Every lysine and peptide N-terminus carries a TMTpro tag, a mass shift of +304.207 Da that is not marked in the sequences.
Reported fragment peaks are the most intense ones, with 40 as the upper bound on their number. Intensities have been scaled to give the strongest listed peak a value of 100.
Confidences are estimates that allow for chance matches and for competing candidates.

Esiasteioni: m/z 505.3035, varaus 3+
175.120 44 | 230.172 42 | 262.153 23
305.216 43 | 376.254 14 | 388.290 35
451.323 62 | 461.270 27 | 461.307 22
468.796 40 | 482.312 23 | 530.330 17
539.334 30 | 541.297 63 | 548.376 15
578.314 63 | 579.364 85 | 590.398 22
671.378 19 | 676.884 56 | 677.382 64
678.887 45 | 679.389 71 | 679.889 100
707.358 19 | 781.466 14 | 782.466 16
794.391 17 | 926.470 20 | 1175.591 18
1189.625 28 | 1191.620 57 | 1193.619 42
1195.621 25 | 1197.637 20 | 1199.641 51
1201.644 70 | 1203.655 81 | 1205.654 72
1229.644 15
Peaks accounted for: 451.32 y1, 468.80 y5^2, 376.25 b1, 578.31 b3, 707.36 b4, 794.39 b5, 590.40 y2-17, 305.22 cleaved tag
Top candidate: ASDESLRK
Certainty: 90%
Modifications: only the fixed ones; Formula: C52[13C]14H114N14[15N]4O21; Theoretical neutral mass: 1512.8757 Da; Share of listed intensity explained: 18%; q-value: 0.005; Protein match: Sodium-dependent phosphate transporter 2 (Slc20a2, Q80UP8); Species: Mus musculus; Measured neutral mass: 1512.889 Da; Residues the ladder does not order: S2-D3, L6-R7

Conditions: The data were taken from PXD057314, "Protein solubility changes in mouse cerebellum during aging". Sample: Mus musculus. Tissue fractions separated on short gels, in-gel trypsin digestion, TMT 18-plex labelling, pooling, basic pH RP offline fractionation, then nano C18 RP LC-MS/MS (90 min) on Orbitrap Exploris 480 in data-dependent HCD mode. The sample: run type: fraction series; material: cerebellum; fraction: 64. The protease here was trypsin. The fragmentation method was HCD, and the measurements were made on Orbitrap Exploris 480.